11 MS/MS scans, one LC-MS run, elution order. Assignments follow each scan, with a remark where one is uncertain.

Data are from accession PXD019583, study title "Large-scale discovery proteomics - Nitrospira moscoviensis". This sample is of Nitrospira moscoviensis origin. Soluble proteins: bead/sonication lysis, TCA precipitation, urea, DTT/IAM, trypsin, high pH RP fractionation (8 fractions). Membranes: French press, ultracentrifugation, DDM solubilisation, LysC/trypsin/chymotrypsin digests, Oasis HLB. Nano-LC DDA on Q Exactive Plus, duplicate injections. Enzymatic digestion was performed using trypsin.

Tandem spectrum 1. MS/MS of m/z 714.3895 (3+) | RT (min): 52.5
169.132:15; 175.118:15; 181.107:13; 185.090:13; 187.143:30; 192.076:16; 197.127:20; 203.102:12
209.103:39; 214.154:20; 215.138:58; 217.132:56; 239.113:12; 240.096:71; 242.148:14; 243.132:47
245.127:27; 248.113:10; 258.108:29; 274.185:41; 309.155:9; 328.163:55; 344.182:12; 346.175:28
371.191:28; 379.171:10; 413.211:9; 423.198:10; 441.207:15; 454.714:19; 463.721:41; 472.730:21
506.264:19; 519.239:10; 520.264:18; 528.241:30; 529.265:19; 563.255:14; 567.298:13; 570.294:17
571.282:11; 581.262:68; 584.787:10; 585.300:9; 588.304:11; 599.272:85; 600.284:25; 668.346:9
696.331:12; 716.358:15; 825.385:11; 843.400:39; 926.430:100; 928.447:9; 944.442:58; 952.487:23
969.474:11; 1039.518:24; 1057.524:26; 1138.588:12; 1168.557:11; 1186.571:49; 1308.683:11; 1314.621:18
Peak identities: y1 = 175.118; a2 = 181.107; b2 = 209.103; y2 = 274.185; b6-NH3++ = 309.155; b7-NH3 = 716.358; y8 = 952.487; y10 = 1138.588; y12 = 1308.683
Candidates:
#1 AHPQTVVVGLSVNQAEHVVR via the M+1 peak (confidence 0.65)
#2 something unlisted (confidence 0.35)

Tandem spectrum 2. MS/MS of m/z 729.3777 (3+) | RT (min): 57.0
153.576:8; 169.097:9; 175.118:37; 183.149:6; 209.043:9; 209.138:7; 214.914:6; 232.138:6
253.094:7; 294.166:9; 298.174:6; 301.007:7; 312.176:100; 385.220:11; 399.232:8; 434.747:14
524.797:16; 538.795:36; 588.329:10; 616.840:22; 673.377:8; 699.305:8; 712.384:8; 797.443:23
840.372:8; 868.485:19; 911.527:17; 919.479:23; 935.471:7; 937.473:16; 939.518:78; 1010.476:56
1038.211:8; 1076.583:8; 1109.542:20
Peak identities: y1 = 175.118; int(HD) = 253.094; y2-H2O = 294.166; y2 = 312.176; b3 = 385.220; b7++ = 399.232; b8++ = 434.747; b10++ = 538.795; b11++ = 588.329; b12++ = 616.840; b13++ = 673.377; b7 = 797.443; y6 = 840.372; b8 = 868.485; a9 = 911.527; b17++ = 937.473; b9 = 939.518; y8 = 1010.476; b10 = 1076.583; y9 = 1109.542
Candidates:
#1 RLDLAVEAAHVGIFEHDHR via the M+1 peak (confidence 0.99)
Source protein: histidine kinase (NITMOv2_0173, A0A0K2G6N9)

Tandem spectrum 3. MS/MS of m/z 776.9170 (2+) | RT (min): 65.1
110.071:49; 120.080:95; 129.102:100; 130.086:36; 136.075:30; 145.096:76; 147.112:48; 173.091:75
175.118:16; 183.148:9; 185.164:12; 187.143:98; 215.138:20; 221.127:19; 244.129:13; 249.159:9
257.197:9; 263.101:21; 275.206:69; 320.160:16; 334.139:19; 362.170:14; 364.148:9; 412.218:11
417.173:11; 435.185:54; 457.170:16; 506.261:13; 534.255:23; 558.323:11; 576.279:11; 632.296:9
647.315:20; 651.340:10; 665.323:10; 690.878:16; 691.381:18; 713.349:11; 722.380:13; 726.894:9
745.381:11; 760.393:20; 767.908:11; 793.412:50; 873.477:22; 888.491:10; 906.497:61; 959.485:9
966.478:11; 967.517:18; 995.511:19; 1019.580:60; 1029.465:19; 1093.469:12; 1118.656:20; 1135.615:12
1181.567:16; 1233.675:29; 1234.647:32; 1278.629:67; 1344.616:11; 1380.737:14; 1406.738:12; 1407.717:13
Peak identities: Imm-F = 120.080; y1-H2O = 129.102; y1-NH3 = 130.086; a2 = 145.096; y1 = 147.112; b2 = 173.091; y2-H2O = 257.197; int(FD) = 263.101; y2 = 275.206; b3 = 320.160; int(AFD) = 334.139; int(FDV) = 362.170; y3 = 412.218; b4-H2O = 417.173; b4 = 435.185; a5 = 506.261; b5 = 534.255; y6 = 651.340; y13++ = 690.878; y13++ 13C = 691.381; y7 = 722.380; p-H2O++ = 767.908; y8 = 793.412; y9-H2O = 888.491; y9 = 906.497; y10 = 1019.580; y11 = 1118.656; y12 = 1233.675; b13 = 1278.629; y13 = 1380.737; b14 = 1406.738
Candidates:
#1 TAFDVILAAAPADKK with a sodium ion in place of a proton (+21.982 Da); the site is not settled (confidence 0.90)
Source protein: Multifunctional fusion protein (rplJL, A0A0K2G9H7)

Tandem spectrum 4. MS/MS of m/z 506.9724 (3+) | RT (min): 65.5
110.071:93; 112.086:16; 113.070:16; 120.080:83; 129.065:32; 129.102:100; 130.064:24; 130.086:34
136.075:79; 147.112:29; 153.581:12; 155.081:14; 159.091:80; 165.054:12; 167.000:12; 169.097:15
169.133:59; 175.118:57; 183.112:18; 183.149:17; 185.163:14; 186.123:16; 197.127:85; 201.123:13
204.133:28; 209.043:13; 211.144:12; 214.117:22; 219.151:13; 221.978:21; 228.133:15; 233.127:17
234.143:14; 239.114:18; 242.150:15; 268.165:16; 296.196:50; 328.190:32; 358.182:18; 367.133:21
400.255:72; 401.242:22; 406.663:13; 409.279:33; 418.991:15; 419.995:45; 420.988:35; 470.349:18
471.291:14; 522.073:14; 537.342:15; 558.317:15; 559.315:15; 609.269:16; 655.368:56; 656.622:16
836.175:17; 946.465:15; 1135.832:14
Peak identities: b2 = 129.065; y1-H2O = 129.102; y1-NH3 = 130.086; y1 = 147.112; y2-H2O = 186.123; y2 = 204.133; b3 = 242.150; y7++ = 328.190; y4 = 400.255; y5 = 471.291; b6 = 537.342; y6 = 558.317; y6 13C = 559.315; y7 = 655.368
Candidates:
#1 AGLPVVIVNPSAPVGK via the M+1 peak (confidence 0.99)
Source protein: Putative dihydroflavonol-4-reductase (dfrA, A0A0K2G7R6)

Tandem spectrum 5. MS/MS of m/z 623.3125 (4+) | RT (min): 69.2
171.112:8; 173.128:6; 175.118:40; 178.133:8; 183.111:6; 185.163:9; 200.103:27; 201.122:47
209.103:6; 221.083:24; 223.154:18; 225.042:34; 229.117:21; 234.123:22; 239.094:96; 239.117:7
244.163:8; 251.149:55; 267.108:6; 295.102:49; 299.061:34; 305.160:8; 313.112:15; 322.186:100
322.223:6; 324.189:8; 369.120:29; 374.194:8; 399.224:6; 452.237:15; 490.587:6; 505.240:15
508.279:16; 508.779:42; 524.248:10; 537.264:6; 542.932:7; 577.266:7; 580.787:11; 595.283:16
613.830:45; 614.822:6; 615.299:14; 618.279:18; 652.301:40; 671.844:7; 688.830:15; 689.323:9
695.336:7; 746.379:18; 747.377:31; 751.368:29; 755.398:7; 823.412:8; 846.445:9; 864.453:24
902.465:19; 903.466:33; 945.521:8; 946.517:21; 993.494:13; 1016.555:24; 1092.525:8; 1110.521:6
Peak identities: y1 = 175.118; a2 = 223.154; b2 = 251.149; y2-NH3 = 305.160; b3 = 322.186; int(ELVG) = 399.224; b15+++ = 542.932; b6-H2O = 577.266; b11++ = 580.787; b6 = 595.283; y6 = 652.301; b13-H2O++ = 671.844; y7 = 751.368; y15++ = 823.412; y8-H2O = 846.445; y8 = 864.453; y9 = 993.494
Candidates:
#1 LHAN(+0.98)GTLHSLDVTHELVGSADFR (confidence 0.80)
#2 something unlisted (confidence 0.20)

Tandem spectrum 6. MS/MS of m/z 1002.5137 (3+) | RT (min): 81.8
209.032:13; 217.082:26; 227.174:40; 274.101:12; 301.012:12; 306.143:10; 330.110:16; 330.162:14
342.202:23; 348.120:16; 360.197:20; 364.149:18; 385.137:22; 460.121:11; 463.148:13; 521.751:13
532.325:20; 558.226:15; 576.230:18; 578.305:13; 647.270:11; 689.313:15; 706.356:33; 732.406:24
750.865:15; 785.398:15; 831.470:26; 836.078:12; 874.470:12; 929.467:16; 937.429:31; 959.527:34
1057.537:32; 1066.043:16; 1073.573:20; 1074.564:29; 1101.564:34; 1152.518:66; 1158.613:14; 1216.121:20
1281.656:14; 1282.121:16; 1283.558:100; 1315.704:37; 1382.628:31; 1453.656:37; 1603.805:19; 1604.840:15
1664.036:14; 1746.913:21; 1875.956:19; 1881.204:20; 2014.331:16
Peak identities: b2 = 227.174; int(DTM-H2O) = 330.110; int(IDT) = 330.162; b3 = 342.202; int(DTM) = 348.120; int(DTMD) = 463.148; y4 = 532.325; b6 = 689.313; y6 = 732.406; y7 = 831.470; y17-NH3++ = 929.467; y8 = 959.527; y19-NH3++ = 1057.537; y19++ = 1066.043; y9 = 1073.573; y20++ = 1101.564; y11 = 1315.704; y16 = 1746.913
Candidates:
#1 IIDTMDLAQQQGSSTVNKNQVAELMLR via the M+2 peak (confidence 0.90)
Source protein: sulfate adenylyltransferase (cysNC, A0A0K2G723)

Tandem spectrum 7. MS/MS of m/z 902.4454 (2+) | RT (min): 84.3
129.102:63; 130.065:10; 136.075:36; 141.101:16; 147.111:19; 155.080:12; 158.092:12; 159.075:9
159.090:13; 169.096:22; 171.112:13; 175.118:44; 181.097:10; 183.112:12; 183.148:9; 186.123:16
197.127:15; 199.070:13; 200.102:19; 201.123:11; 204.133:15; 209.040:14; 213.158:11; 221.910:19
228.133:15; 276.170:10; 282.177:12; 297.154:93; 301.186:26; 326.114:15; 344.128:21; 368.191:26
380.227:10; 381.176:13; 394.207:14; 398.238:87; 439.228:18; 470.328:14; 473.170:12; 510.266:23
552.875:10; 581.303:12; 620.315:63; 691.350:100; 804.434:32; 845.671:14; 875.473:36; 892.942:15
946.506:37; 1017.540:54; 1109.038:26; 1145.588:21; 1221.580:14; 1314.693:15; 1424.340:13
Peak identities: y1-NH3 = 158.092; y1 = 175.118; int(PAQ) = 297.154; int(PAQA) = 368.191; int(PAQAA) = 439.228; int(PAQAAA) = 510.266; y5 = 620.315; y6 = 691.350; y7 = 804.434; y8 = 875.473; p-H2O++ = 892.942; y9 = 946.506; y10 = 1017.540; y11 = 1145.588
Candidates:
#1 C(+57.02)SIEPAQAAAIAPSFNR via the M+1 peak (confidence 0.99)
Source protein: Uncharacterized protein (NITMOv2_3243, A0A0K2GFA2)

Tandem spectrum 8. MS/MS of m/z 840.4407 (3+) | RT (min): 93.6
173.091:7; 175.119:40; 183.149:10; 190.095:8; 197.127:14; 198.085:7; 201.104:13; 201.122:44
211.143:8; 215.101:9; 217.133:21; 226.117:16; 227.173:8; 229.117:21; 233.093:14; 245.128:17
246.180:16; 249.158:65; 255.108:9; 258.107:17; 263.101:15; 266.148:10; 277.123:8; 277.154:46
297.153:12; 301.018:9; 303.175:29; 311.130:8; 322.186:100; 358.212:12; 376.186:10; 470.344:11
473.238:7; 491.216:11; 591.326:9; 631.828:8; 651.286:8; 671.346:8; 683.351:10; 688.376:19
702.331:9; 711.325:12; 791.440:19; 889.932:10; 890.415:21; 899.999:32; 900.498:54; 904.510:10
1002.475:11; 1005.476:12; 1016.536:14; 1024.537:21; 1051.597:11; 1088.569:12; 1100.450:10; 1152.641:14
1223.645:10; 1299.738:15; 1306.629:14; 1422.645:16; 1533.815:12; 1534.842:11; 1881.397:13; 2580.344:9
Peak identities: y1 = 175.119; a2 = 201.122; b2 = 229.117; int(PPA) = 266.148; b3 = 376.186; b4 = 491.216; y5 = 591.326; y6-NH3 = 671.346; y6 = 688.376; y17++ = 899.999; y17++ 13C = 900.498; y12 = 1299.738
Candidates:
#1 DLFDVEPPAPHGIILTNPPYGVR via the M+2 peak (confidence 0.90)
Source protein: Ribosomal RNA large subunit methyltransferase L (rlmL, A0A0K2GCQ2)

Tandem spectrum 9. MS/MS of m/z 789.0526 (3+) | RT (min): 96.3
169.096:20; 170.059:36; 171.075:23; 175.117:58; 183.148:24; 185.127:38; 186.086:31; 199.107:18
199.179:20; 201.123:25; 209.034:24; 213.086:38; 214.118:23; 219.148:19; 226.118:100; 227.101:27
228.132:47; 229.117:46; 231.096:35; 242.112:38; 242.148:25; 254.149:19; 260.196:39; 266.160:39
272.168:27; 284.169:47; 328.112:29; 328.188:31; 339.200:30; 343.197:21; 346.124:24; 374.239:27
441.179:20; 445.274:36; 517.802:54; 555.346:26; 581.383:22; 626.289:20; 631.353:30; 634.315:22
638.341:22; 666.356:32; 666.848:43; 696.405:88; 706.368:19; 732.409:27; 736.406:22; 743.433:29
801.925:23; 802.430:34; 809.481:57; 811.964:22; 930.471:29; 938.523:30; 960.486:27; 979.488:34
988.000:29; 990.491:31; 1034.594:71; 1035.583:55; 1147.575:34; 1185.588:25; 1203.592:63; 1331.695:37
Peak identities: int(GGV) = 214.118; b3-H2O = 242.112; y2 = 260.196; int(TED-H2O) = 328.112; int(TED) = 346.124; y3 = 374.239; y4 = 445.274; y5 = 631.353; y12++ = 666.356; y6 = 732.409; y15++ = 801.925; y15++ 13C = 802.430; y17++ = 930.471; y18-NH3++ = 979.488; y18++ = 988.000; y8 = 990.491; y11-H2O = 1185.588; y11 = 1203.592; y12 = 1331.695
Candidates:
#1 ASTEDAWASLKGGVEETWANLK via the M+2 peak (confidence 0.99)
Source protein: Coiled coil domain-containing protein (NITMOv2_3897, A0A0K2GHF3)

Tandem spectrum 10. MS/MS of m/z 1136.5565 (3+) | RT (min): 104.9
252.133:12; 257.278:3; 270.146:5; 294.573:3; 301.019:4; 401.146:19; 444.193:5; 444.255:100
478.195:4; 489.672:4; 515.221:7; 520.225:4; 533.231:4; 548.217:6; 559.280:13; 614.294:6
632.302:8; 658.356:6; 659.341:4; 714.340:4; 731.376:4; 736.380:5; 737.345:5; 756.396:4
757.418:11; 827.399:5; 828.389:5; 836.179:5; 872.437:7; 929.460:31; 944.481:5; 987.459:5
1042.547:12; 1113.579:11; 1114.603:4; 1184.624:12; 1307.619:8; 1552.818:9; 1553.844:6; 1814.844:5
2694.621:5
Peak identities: int(PAT-H2O) = 252.133; int(PAT) = 270.146; int(PGMD) = 401.146; b4-H2O = 444.193; y4 = 444.255; b5-H2O = 515.221; b5 = 533.231; int(PGMDF) = 548.217; y5 = 559.280; b6-H2O = 614.294; b6 = 632.302; y6 = 658.356; b7-NH3 = 714.340; b7 = 731.376; y7 = 757.418; b8-H2O = 827.399; b8-NH3 = 828.389; y8 = 872.437; y9 = 929.460; b9 = 944.481; y10 = 1042.547; y11 = 1113.579; y12 = 1184.624; b12 = 1307.619; y16 = 1552.818
Candidates:
#1 EGQFAVVNVEAYPGMDFPATVAAIGDVVDPATR via the M+1 peak (confidence 0.90)
Source protein: Putative Acriflavine resistance protein A (NITMOv2_2411, A0A0K2GCZ0)

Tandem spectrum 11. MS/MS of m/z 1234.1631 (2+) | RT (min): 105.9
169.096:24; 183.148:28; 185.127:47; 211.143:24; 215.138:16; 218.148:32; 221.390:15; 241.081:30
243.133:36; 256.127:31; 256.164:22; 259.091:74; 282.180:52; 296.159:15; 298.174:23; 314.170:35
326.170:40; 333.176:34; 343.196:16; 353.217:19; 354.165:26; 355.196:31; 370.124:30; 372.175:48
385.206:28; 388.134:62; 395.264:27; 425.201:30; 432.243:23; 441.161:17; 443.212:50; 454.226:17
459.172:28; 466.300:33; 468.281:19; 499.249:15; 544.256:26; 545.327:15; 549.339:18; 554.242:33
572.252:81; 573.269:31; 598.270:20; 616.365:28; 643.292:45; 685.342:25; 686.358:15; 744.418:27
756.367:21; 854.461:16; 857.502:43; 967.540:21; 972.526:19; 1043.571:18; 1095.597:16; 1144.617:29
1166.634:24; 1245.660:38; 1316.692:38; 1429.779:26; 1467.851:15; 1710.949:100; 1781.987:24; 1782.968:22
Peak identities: int(AP) = 169.096; b2 = 185.127; int(LE-CO) = 215.138; y2 = 218.148; int(EE-H2O) = 241.081; int(LE) = 243.133; int(EE) = 259.091; int(IAP) = 282.180; b3-H2O = 296.159; b3 = 314.170; y3 = 333.176; int(IAPA) = 353.217; int(LEE-H2O) = 354.165; int(EEE-H2O) = 370.124; int(LEE) = 372.175; int(EEE) = 388.134; int(PALL) = 395.264; b4-H2O = 425.201; y4 = 432.243; b4 = 443.212; int(PALLA) = 466.300; a5 = 544.256; y5 = 545.327; b5-H2O = 554.242; b5 = 572.252; y6 = 616.365; b6 = 685.342; y7 = 744.418; b7 = 756.367; y8 = 857.502; y9 = 972.526; y10 = 1043.571; y11 = 1144.617; y12 = 1245.660; y13 = 1316.692; y14 = 1429.779; y17 = 1710.949; y18 = 1781.987
Candidates:
#1 ALEEEIAPALLATTADLQALVDAK via the M+1 peak (confidence 0.99)
Source protein: Ribonuclease D (rnd, A0A0K2GC38)